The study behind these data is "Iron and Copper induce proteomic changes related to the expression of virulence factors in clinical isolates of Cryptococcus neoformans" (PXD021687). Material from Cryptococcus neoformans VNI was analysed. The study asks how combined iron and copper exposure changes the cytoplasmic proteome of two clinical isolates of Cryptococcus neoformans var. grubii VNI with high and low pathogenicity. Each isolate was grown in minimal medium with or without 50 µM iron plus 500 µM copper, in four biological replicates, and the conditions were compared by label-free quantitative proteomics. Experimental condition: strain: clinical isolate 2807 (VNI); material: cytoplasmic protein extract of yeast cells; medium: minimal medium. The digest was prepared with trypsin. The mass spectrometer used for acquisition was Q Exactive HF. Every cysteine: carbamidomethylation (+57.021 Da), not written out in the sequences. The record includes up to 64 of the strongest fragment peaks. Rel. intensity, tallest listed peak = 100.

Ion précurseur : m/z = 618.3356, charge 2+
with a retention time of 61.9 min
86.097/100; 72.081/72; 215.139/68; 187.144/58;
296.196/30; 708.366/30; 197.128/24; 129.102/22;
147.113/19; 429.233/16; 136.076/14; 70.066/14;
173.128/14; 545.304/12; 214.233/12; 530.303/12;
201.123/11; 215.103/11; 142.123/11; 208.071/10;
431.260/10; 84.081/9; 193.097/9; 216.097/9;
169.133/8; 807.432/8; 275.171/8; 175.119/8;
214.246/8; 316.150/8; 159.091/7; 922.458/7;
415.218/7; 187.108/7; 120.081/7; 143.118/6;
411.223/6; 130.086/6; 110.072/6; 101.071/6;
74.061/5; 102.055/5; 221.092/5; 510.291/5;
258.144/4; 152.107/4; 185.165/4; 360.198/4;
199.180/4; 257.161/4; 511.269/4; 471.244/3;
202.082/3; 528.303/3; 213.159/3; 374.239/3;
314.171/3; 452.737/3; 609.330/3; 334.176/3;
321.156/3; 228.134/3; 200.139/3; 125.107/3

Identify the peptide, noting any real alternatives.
{"TVLDVFNATQK": "99%"}

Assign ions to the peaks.
147.113 y1, 275.171 y2, 708.366 y6, 807.432 y7, 922.458 y8, 201.123 b2, 429.233 b4, 528.303 b5, 129.102 y1-H2O, 130.086 y1-NH3, 257.161 y2-H2O, 258.144 y2-NH3, 296.196 b3-H2O, 411.223 b4-H2O, 510.291 b5-H2O, 74.061 a1, 173.128 a2, 609.330 precursor-H2O 2+, 185.165 VL-CO internal, 187.108 DV-CO internal, 213.159 VL internal, 215.103 DV internal, 72.081 immonium V, 84.081 immonium K-NH3, 86.097 immonium L/I, 101.071 immonium Q, 120.081 immonium F

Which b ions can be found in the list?
b2, b4 and b5.